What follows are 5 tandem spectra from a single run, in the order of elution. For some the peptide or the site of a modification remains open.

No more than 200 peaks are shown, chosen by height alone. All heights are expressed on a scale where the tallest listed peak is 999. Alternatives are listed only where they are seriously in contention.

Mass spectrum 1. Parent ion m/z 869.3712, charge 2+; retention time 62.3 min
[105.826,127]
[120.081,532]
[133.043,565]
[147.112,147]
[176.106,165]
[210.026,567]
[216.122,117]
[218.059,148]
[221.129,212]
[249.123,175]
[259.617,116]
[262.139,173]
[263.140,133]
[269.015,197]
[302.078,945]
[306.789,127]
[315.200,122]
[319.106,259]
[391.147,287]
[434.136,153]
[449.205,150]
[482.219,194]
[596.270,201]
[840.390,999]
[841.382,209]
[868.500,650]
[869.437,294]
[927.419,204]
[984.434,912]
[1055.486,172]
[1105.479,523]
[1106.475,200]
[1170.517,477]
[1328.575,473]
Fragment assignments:
y1 147.112
y2 262.139
y4 482.219
y5 596.270
y7 840.390
y8 927.419
y9 984.434
y10 1055.486
y11 1170.517
y13 1328.575
b2 249.123
b3-H2O 391.147
a2 221.129
C[Carbamidomethyl]G internal 218.059
TC[Carbamidomethyl]G internal 319.106
C[Carbamidomethyl]GTD internal 434.136
immonium F 120.081
immonium C(cam) 133.043
Best candidate: FTC[Carbamidomethyl]GTDAGSPFNGYDK isolated at M+1 99%
Organism: Liquorilactobacillus hordei

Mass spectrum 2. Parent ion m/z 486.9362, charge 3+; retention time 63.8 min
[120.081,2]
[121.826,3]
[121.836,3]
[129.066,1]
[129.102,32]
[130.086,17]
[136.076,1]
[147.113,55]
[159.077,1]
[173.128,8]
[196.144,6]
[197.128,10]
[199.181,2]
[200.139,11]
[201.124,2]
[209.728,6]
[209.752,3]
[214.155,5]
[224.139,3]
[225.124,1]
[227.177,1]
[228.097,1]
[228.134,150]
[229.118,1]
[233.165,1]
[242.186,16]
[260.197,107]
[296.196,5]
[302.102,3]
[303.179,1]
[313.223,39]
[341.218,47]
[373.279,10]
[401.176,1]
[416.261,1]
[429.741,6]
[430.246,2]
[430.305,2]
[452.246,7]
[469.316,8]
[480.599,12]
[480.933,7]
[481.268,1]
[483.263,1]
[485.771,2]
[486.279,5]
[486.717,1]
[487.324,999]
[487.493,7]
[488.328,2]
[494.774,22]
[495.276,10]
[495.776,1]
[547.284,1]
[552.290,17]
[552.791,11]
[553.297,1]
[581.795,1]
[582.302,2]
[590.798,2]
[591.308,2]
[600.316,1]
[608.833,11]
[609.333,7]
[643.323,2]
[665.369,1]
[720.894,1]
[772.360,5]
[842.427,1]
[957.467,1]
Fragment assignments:
y1 147.113
y2 260.197
y8++ 494.774
y9++ 552.290
y10++ 608.833
y11++ 665.369
y1-H2O 129.102
y1-NH3 130.086
y2-H2O 242.186
y10-NH3++ 600.316
b2-H2O 224.139
b2-NH3 225.124
b4-H2O 452.246
b9-H2O++ 547.284
b10-H2O++ 590.798
a2 214.155
precursor-H2O+++ 480.599
SL-CO internal 173.128
LL-CO internal 199.181
SL internal 201.124
LL internal 227.177
LD internal 229.118
DER internal 401.176
precursor-H2O+++ isotope 480.933
precursor-H2O+++ 2nd isotope 481.268
y8++ isotope 495.276
y8++ 2nd isotope 495.776
y9++ isotope 552.791
y9++ 2nd isotope 553.297
y10++ isotope 609.333
Best candidate: QLLDERVEQSLK isolated at M+1 90%

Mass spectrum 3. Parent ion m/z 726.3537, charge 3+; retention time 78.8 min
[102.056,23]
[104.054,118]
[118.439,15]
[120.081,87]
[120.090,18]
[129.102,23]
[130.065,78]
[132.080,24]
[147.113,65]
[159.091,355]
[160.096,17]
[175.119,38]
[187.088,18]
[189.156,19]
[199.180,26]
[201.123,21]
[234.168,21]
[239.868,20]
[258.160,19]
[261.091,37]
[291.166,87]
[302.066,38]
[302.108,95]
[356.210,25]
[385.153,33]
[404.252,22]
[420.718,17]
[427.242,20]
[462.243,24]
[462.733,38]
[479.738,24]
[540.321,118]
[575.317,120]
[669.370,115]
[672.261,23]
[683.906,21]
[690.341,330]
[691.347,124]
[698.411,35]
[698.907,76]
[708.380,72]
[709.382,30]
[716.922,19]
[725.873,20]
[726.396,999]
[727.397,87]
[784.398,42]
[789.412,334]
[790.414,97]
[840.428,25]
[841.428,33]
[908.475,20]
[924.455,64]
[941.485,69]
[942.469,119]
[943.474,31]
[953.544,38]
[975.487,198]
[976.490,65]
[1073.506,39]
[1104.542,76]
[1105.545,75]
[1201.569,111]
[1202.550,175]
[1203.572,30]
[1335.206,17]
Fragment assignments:
y1 147.113
y3 291.166
y4 404.252
y6 575.317
y7 690.341
y8 789.412
y9 975.487
y10 1104.542
b3 356.210
b4 427.242
b5 540.321
b6 669.370
b7 784.398
b8 841.428
b9 942.469
b10 1073.506
b11 1202.550
y1-H2O 129.102
y9-NH3++ 479.738
b9-H2O 924.455
b9-H2O++ 462.733
ME internal 261.091
immonium E 102.056
immonium M 104.054
immonium W 159.091
immonium W isotope 160.096
y7 isotope 691.347
y8 isotope 790.414
b9 isotope 943.474
y9 isotope 976.490
y10 isotope 1105.545
Best candidate: RAQALEN[Deamidated]GTMEWVDGNLGSK 85%; or RAQALENGTMEWVDGNLGSK isolated at M+1 5%
Error: +8.0 ppm

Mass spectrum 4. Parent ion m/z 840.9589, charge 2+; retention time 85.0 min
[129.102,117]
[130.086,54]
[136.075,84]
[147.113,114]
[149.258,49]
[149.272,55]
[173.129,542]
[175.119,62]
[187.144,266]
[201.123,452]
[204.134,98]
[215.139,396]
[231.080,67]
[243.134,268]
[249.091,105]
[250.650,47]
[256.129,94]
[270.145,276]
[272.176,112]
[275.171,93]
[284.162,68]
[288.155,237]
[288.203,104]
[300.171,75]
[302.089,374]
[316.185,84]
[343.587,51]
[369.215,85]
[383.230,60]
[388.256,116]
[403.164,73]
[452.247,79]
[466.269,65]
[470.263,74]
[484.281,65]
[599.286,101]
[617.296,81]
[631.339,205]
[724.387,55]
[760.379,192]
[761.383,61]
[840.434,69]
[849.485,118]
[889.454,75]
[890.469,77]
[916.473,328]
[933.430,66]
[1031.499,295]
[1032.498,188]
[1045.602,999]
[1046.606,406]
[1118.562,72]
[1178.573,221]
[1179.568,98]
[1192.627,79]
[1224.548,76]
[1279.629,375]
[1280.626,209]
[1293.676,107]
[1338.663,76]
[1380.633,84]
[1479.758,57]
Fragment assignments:
y1 147.113
y2 204.134
y3 275.171
y4 388.256
y8 849.485
y10 1045.602
y11 1192.627
y12 1293.676
b2 215.139
b3 316.185
y1-H2O 129.102
y1-NH3 130.086
y9-NH3++ 466.269
y14-H2O++ 724.387
b4-H2O 369.215
b5-H2O 470.263
b6-H2O 617.296
a2 187.144
immonium Y 136.075
y10 isotope 1046.606
Best candidate: TLTATM[Oxidation]PVYLNALAGK isolated at M+1 99%

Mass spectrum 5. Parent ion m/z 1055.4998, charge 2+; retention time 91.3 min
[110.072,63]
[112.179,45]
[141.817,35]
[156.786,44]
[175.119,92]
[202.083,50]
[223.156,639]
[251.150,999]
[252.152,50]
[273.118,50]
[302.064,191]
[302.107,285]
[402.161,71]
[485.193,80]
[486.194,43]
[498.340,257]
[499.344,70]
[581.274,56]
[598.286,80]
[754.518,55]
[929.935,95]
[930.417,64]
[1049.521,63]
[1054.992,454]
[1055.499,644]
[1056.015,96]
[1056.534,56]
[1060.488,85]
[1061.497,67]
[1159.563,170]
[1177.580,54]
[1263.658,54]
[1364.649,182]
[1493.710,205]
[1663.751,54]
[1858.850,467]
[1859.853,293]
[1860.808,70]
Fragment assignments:
y1 175.119
y9 1060.488
y10 1159.563
y16 1858.850
y16++ 929.935
b2 251.150
b9 1049.521
a2 223.156
immonium H 110.072
b2 isotope 252.152
y9 isotope 1061.497
y16 isotope 1859.853
Best candidate: HLPEDMNLVAEEIDEQAR isolated at M+1 60%

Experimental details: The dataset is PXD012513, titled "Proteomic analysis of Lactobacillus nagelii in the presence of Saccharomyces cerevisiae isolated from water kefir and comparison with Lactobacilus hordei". Label-free proteomics of water kefir lactic acid bacteria (Lactobacillus nagelii and Lactobacillus hordei) grown alone or in co-culture with Saccharomyces cerevisiae, to predict metabolic exchange between bacteria and yeast. Cultures were grown in water kefir medium for 10 h in triplicate; this dataset holds a single-culture L. hordei run. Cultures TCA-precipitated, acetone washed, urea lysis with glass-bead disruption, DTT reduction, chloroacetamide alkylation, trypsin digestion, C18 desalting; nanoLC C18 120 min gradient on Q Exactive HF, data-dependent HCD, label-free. Sample conditions: organism: Liquorilactobacillus hordei; strain: TMW 1.1822; material: whole culture cells; treatment: none (single culture); time: 10 hour; medium: water kefir medium. The digest was prepared with trypsin. Mass spectrometer: Q Exactive HF. Fragmentation method: HCD.